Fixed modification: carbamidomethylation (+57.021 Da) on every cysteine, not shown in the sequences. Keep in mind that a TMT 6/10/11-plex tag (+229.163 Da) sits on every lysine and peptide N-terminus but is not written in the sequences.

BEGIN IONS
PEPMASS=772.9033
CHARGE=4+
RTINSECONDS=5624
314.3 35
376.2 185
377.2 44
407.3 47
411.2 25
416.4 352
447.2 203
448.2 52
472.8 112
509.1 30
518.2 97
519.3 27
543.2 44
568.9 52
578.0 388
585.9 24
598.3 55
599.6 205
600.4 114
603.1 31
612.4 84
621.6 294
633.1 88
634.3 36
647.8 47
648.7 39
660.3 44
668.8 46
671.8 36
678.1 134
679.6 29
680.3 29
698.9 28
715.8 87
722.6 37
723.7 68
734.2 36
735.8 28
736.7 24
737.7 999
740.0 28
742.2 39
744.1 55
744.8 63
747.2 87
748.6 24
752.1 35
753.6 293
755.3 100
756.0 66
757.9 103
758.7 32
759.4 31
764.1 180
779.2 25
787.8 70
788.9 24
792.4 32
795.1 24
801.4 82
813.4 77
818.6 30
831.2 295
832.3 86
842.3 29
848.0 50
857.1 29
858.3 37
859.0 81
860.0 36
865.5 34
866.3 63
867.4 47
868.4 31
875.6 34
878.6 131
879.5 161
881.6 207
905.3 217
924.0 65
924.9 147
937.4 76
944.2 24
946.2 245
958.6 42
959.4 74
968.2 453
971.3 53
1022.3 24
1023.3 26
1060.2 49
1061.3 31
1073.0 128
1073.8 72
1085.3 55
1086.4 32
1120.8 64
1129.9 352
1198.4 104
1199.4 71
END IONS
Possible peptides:
* GVLVDEENICESCLSPILPTDAAK (confident, 99%)
Modified residues: only the fixed ones | Molecular formula: C127[13C]8H224N30[15N]2O45S2 | Calculated mass: 3087.5874 Da | Matched intensity: 42% | Cleavages seen: 16 of 23 | Protein match: Vacuolar protein sorting-associated protein 41 homolog (Vps41, Q5KU39) | Residues: 781-804
What each peak is:
m/z 376.2: y1
m/z 377.2: y1+i
m/z 416.4: y6(2+)
m/z 447.2: y2
m/z 448.2: y2+i
m/z 472.8: y7(2+)
m/z 518.2: y3
m/z 519.3: y3+i
m/z 578.0: y9(2+)
m/z 598.3: b4
m/z 633.1: y4
m/z 634.3: y4+i
m/z 734.2: y5
m/z 757.9: y12(2+)
m/z 801.4: y13(2+)
m/z 831.2: y6
m/z 832.3: y6+i
m/z 842.3: b6
m/z 859.0: b13-H2O(2+)
m/z 924.9: b14(2+)
m/z 946.2: y15(2+)
m/z 968.2: b15(2+)
m/z 971.3: b7
m/z 1073.0: b17(2+)
m/z 1085.3: b8
m/z 1086.4: b8+i
m/z 1129.9: b18(2+)
m/z 1198.4: b9
m/z 1199.4: b9+i

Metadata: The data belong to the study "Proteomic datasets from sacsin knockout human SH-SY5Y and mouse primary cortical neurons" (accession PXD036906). The sample was sourced from Mus musculus. Proteins were subjected to digestion with trypsin. Fragmentation: CID. Fragment masses are of low resolution, good to about 0.5 m/z.